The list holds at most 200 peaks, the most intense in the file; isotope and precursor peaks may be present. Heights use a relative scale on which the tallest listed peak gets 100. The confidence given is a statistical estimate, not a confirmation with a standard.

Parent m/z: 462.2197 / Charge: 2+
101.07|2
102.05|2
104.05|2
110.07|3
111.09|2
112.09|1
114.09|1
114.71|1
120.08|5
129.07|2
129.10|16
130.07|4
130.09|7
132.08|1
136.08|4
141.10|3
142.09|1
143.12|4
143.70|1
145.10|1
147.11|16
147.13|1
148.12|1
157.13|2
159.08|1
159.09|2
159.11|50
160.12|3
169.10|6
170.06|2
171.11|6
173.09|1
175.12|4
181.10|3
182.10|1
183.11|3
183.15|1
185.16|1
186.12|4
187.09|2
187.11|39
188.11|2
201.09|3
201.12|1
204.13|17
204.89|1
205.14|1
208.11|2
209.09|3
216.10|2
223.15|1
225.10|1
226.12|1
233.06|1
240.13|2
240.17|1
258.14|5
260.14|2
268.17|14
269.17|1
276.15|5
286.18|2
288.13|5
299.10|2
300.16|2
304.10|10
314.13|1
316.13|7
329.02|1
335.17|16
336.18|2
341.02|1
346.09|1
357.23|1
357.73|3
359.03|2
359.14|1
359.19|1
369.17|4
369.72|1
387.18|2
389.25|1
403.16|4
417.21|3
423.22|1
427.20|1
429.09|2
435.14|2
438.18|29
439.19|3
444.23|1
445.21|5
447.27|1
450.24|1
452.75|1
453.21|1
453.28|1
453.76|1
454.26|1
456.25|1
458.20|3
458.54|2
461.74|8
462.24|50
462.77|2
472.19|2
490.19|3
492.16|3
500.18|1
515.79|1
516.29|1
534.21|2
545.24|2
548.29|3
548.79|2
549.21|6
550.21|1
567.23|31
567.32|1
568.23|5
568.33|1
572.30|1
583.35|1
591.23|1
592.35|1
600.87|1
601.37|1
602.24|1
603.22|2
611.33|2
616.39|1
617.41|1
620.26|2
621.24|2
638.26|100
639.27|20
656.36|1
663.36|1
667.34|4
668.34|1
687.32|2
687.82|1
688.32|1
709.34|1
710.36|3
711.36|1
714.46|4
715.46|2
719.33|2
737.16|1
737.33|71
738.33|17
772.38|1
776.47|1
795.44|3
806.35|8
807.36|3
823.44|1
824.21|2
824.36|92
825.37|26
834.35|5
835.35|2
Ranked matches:
- VSVAECMGK - confident
Precursor error: -0.4 ppm; Matched intensity: 72%; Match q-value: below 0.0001; Species: Akkermansia muciniphila; Measured neutral mass: 922.425 Da; Residues the ladder does not order: none
Assignments: [(102.05, "imm(E)"), (104.05, "imm(M)"), (129.10, "y1-H2O"), (130.09, "y1-NH3"), (143.12, "int(VA-CO)"), (147.11, "y1"), (148.12, "y1 iso1"), (159.11, "a2"), (160.12, "a2 iso1"), (169.10, "b2-H2O"), (171.11, "int(VA)"), (173.09, "int(AE-CO)"), (186.12, "y2-H2O"), (187.11, "b2"), (188.11, "b2 iso1"), (201.09, "int(AE)"), (204.13, "y2"), (205.14, "y2 iso1"), (233.06, "int(EC)"), (240.13, "int(SVA-H2O)"), (258.14, "int(SVA)"), (268.17, "b3-H2O"), (269.17, "b3-H2O iso1"), (286.18, "b3"), (300.16, "int(VAE)"), (304.10, "int(AEC)"), (335.17, "y3"), (336.18, "y3 iso1"), (369.17, "y7^2+"), (387.18, "int(SVAE)"), (403.16, "int(VAEC)"), (435.14, "int(AECM)"), (438.18, "y4"), (439.19, "y4 iso1"), (453.21, "p-H2O^2+"), (549.21, "y5-H2O"), (567.23, "y5"), (568.23, "y5 iso1"), (620.26, "y6-H2O"), (621.24, "y6-NH3"), (638.26, "y6"), (639.27, "y6 iso1"), (719.33, "y7-H2O"), (737.33, "y7"), (738.33, "y7 iso1"), (806.35, "y8-H2O"), (807.36, "y8-H2O iso1"), (824.36, "y8"), (825.37, "y8 iso1")]

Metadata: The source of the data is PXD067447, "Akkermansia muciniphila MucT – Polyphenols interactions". Source organism: Akkermansia muciniphila ATCC BAA-835. Digestion enzyme: trypsin. Instrument: Orbitrap Exploris 480, HCD.